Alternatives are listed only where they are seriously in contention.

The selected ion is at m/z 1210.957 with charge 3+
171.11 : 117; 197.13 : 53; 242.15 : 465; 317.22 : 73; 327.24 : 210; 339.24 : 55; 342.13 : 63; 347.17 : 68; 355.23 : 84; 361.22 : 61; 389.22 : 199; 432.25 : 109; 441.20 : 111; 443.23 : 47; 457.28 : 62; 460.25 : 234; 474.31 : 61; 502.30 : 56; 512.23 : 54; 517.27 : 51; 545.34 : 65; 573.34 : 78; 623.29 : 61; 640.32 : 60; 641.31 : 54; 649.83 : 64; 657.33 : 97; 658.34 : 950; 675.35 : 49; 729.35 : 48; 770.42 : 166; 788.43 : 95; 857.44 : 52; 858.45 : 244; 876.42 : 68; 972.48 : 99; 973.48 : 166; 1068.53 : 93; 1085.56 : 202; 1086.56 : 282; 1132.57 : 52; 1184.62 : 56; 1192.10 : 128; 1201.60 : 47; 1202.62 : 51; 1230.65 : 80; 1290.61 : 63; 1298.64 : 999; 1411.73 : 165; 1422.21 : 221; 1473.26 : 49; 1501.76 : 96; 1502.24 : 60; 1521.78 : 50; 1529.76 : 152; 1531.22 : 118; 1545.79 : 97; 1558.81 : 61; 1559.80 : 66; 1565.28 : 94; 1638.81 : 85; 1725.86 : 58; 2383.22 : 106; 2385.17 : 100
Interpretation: IGAIFAGGTPYTVPLKEENNFLPDLDSIPEDVAK
Match probability: 99%
Modifications: none
Elemental formula: C166H256N38O53
Matched intensity: 72%
Bond coverage: 16 of 33
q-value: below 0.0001
Taxon: Aquifex aeolicus
Precursor neutral mass: 3629.849 Da
Stretches of unproven order: I1-G2, G7-T9, P10-V13, P14-N20, S27-I28, P29-D31, V32-K34
Interpreted peaks: 317.22 -> y3 +VAK | 658.34 -> y6 +PED | 858.45 -> y8 +SI | 973.48 -> y9 +D | 1086.56 -> y10 +L | 1201.60 -> y11 +D | 1298.64 -> y12 +P | 649.83 -> y12^2 | 1411.73 -> y13 +L | 1558.81 -> y14 +F | 2383.22 -> y21 | 1192.10 -> y21^2 | 1422.21 -> y25^2 | 1529.76 -> y28^2 +GGT | 1565.28 -> y29^2 +A | 1638.81 -> y30^2 +F | 171.11 -> b2 +IG | 242.15 -> b3 +A | 355.23 -> b4 +I | 502.30 -> b5 +F | 573.34 -> b6 +A | 788.43 -> b9 +GGT | 640.32 -> y6-H2O | 641.31 -> y6-NH3 | 770.42 -> b9-H2O | 1230.65 -> b13-H2O | 327.24 -> a4 | 474.31 -> a5 | 545.34 -> a6 | 197.13 -> int. VP | 339.24 -> int. PLK | 342.13 -> int. PED | 389.22 -> int. GAIF | 441.20 -> int. PDLD | 512.23 -> int. PEDVA

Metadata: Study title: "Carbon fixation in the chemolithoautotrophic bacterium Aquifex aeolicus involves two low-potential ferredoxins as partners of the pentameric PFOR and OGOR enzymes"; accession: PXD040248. Species sampled: Aquifex aeolicus. Conditions of this sample: strain: VF5; material: cells; medium: SME mineral medium with thiosulfate under H2/CO2; time: late exponential phase; extract: total protein extract (5% SDS), S-Trap digestion. Digestion enzyme: trypsin. The instrument was Q Exactive, and the fragmentation method was HCD.